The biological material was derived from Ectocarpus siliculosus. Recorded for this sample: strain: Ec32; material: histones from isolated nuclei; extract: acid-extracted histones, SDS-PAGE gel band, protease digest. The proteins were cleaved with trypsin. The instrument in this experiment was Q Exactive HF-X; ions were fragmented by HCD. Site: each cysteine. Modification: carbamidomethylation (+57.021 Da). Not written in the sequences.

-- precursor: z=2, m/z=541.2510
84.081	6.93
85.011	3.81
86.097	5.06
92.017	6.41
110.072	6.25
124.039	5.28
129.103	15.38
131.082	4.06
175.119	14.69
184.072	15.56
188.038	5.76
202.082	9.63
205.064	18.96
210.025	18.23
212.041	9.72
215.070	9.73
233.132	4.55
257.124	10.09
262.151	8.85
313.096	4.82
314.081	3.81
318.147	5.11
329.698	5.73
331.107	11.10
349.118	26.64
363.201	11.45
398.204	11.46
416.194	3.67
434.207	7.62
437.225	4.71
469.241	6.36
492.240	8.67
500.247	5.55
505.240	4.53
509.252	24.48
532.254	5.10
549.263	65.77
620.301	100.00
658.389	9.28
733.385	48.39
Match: GSGM[+15.9949]IAGETSR - very high
PTMs: oxidation on M4 | Chemical formula: C41H72N14O18S | Monoisotopic mass: 1080.4870 Da | Error: +0.4 ppm | Matched intensity: 71% | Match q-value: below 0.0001 | Protein's organism: Ectocarpus siliculosus | Neutral mass: 1080.487 Da
Peak labels: 86.097 imm L/I, 175.119 y1, 184.072 b3-H2O, 202.082 b3, 205.064 GM[+15.9949] internal, 262.151 y2, 318.147 GM[+15.9949]I internal, 331.107 b4-H2O, 349.118 b4, 363.201 y3, 398.204 b5-CH4SO, 469.241 b6-CH4SO, 492.240 y4, 509.252 p-CH4SO++, 549.263 y5, 620.301 y6, 733.385 y7